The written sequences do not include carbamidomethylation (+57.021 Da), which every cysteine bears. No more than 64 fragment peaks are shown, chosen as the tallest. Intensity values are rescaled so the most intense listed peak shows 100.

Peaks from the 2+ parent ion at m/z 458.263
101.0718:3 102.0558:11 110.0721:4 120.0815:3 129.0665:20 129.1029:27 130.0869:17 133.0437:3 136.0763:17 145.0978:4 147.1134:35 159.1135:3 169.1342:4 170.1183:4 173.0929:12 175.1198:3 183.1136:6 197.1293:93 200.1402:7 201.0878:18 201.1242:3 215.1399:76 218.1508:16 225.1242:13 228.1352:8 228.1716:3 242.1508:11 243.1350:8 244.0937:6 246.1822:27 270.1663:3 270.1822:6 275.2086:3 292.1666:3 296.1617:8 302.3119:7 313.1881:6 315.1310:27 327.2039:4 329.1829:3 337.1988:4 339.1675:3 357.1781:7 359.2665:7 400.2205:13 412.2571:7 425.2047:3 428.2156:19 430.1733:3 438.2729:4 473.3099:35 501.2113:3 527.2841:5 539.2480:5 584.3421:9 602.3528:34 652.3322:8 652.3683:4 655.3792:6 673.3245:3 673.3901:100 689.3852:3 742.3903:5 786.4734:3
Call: EIAENIVK
Confidence: almost certain
Could also be: none close
PTMs: none; Elemental formula: C40H70N10O14; Intensity explained: 67%; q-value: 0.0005; Source protein: Arginine--tRNA ligase, cytoplasmic (RARS1, A7YW98); Measured neutral mass: 914.511 Da
Peaks accounted for:
102.06: a1
129.10: y1-H2O
130.09: y1-NH3
147.11: y1
173.09: int. AE-CO
200.14: int. NI-CO
201.09: int. AE
215.14: a2
225.12: b2-H2O
228.14: int. NI
228.17: y2-H2O
243.14: b2
244.09: int. EN
246.18: y2
296.16: b3-H2O
315.13: int. AEN
327.20: int. NIV
337.20: y6++
339.17: int. ENI-H2O
357.18: int. ENI
359.27: y3
425.20: b4-H2O
428.22: int. IAEN
473.31: y4
539.25: b5-H2O
584.34: y5-H2O
602.35: y5
652.33: b6-H2O
655.38: y6-H2O
673.39: y6
786.47: y7

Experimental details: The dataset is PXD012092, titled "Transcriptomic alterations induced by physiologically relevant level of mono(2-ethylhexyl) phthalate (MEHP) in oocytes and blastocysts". Origin (species): Bos taurus. The sample: material: in vitro matured oocytes (pool of 200). For digestion, trypsin was used. Instrument for these spectra: Q Exactive.